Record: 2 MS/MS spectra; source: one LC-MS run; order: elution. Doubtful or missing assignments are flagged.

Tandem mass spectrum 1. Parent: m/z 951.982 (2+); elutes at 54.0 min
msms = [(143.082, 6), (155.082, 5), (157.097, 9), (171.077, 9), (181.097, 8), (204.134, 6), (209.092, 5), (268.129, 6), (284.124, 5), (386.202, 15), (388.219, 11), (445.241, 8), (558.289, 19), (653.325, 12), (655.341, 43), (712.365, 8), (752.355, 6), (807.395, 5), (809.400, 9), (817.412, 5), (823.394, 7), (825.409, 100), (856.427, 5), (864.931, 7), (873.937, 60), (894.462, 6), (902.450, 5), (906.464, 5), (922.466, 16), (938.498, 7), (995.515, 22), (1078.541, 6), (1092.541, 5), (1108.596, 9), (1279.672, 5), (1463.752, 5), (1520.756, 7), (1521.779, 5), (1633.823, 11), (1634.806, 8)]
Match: VGP[Oxidation]P[Oxidation]GPSGNIGLP[Oxidation]GPP[Oxidation]GP[Oxidation]AGK (75%)
Annotated peaks: 204.13 = y(2) | 388.22 = y(4) | 445.24 = y(5) | 558.29 = y(6) | 655.34 = y(7) | 712.37 = y(8) | 825.41 = y(9) | 938.50 = y(10) | 995.52 = y(11) | 1108.60 = y(12) | 1279.67 = y(14) | 1463.75 = y(16) | 1520.76 = y(17) | 1633.82 = y(18) | 817.41 = y(18) 2+ | 873.94 = y(19) 2+ | 902.45 = y(20) 2+ | 157.10 = b(2) | 1078.54 = b(12) | 864.93 = y(19)-H2O 2+ | 143.08 = int GP[Oxidation]-CO | 155.08 = int GP | 171.08 = int GP[Oxidation] | 268.13 = int P[Oxidation]GP | 284.12 = int GP[Oxidation]P[Oxidation]

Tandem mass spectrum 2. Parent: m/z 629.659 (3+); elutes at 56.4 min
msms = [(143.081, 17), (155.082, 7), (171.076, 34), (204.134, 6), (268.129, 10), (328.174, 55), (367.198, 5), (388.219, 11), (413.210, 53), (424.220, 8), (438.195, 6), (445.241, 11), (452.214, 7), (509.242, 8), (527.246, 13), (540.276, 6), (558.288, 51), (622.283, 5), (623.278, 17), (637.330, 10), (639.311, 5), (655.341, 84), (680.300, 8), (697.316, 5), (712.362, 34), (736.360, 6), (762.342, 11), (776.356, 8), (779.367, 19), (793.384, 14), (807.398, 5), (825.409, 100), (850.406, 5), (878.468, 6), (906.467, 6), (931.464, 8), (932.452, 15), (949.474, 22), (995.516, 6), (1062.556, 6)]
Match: VGPP[Oxidation]GPSGNIGLP[Oxidation]GPP[Oxidation]GPSGK (65%)
Annotated peaks: 204.13 = y(2) | 388.22 = y(4) | 445.24 = y(5) | 558.29 = y(6) | 655.34 = y(7) | 328.17 = y(7) 2+ | 712.36 = y(8) | 825.41 = y(9) | 413.21 = y(9) 2+ | 995.52 = y(11) | 367.20 = b(4) | 424.22 = b(5) | 779.37 = b(9) | 949.47 = b(11) | 1062.56 = b(12) | 540.28 = y(6)-H2O | 637.33 = y(7)-H2O | 807.40 = y(9)-H2O | 762.34 = b(9)-NH3 | 931.46 = b(11)-H2O | 932.45 = b(11)-NH3 | 143.08 = int P[Oxidation]G-CO | 155.08 = int GP | 171.08 = int P[Oxidation]G | 268.13 = int GPP[Oxidation] | 438.20 = int P[Oxidation]GPP[Oxidation]G | 452.21 = int PP[Oxidation]GPS

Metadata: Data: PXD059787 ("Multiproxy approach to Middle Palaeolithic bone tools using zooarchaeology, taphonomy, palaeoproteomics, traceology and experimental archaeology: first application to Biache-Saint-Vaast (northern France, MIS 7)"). Protease used: trypsin. Fragmentation technique: HCD.